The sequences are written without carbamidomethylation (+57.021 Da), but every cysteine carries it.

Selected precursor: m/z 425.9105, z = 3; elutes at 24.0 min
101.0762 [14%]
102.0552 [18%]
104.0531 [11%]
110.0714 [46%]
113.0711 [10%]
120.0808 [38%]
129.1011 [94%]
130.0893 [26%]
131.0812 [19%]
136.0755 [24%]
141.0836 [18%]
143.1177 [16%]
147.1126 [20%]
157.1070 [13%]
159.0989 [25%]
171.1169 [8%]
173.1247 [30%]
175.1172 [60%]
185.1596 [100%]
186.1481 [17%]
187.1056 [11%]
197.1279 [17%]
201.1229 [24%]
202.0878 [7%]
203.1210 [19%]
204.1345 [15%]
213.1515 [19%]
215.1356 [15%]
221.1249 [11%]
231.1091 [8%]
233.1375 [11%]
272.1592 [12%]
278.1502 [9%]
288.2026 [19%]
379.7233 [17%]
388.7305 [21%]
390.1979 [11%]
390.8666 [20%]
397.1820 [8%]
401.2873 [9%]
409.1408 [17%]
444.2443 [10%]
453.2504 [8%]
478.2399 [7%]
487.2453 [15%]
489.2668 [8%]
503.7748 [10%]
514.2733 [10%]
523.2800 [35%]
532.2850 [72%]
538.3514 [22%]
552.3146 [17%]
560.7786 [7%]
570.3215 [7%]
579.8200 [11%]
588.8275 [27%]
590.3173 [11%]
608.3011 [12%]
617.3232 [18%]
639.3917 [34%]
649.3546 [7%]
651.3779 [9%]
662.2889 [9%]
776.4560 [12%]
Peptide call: VLGTEHTHILR
Assignment confidence: 50%
Other candidates: VIGTEHTHILR [50%]
Observed mass: 1274.710 Da
Ion assignments (first sequence):
mz,ion
102.0552,Imm-E
110.0714,Imm-H
157.1070,y1-H2O
175.1172,y1
272.1592,internal LGT
288.2026,y2
379.7233,y6-H2O^2+
388.7305,y6^2+
401.2873,y3
444.2443,y7-H2O^2+
453.2504,y7^2+
503.7748,y8^2+
523.2800,y9-H2O^2+
532.2850,y9^2+
538.3514,y4
579.8200,y10-H2O^2+
588.8275,y10^2+
639.3917,y5
776.4560,y6

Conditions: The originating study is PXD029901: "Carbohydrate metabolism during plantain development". The biological source of the sample is Musa AAB Group. Recorded for this sample: material: fruit pulp; extract: phenol extraction, ammonium acetate precipitation, tryptic digest. Digestion was done with trypsin. The instrument used was Q Exactive.